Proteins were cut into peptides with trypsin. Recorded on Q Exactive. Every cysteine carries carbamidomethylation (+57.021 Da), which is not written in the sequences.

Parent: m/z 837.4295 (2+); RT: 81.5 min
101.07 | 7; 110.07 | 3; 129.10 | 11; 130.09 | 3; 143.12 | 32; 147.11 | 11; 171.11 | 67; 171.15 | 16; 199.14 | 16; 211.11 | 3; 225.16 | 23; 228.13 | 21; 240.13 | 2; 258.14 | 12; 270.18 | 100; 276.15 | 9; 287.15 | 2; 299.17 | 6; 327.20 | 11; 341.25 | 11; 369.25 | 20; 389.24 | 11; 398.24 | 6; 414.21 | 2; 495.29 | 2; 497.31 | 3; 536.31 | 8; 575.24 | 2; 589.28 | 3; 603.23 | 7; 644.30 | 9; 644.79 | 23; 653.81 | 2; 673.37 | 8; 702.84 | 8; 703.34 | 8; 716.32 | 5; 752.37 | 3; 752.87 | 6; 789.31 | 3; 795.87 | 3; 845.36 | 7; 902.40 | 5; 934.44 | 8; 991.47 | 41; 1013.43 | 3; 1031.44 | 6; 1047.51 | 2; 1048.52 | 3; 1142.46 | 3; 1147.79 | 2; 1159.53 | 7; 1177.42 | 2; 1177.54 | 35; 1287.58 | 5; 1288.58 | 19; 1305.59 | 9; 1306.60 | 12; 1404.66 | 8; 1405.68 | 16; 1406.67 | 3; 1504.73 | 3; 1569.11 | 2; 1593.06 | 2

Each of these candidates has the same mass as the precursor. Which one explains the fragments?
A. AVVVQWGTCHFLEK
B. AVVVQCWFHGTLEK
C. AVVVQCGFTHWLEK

Which one? A, AVVVQWGTCHFLEK. Matched ions (b and y): 17 for A, 13 for B and 13 for C.

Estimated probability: 0.99
Fragment assignments: 101.07 immonium Q; 110.07 immonium H; 129.10 y1-H2O; 130.09 y1-NH3; 143.12 a2; 147.11 y1; 171.11 b2; 171.15 internal VV-CO; 199.14 internal VV; 228.13 internal VQ; 258.14 y2-H2O; 270.18 b3; 276.15 y2; 327.20 internal VVQ; 341.25 a4; 369.25 b4; 389.24 y3; 414.21 internal VQW; 497.31 b5; 536.31 y4; 589.28 y9²⁺; 644.30 y10-H2O²⁺; 644.79 y10-NH3²⁺; 673.37 y5; 702.84 y11²⁺; 703.34 y11²⁺ isotope; 752.37 y12²⁺; 934.44 y7; 991.47 y8; 1159.53 y9-H2O; 1177.54 y9; 1287.58 y10-H2O; 1288.58 y10-NH3; 1305.59 y10; 1306.60 y10 isotope; 1404.66 y11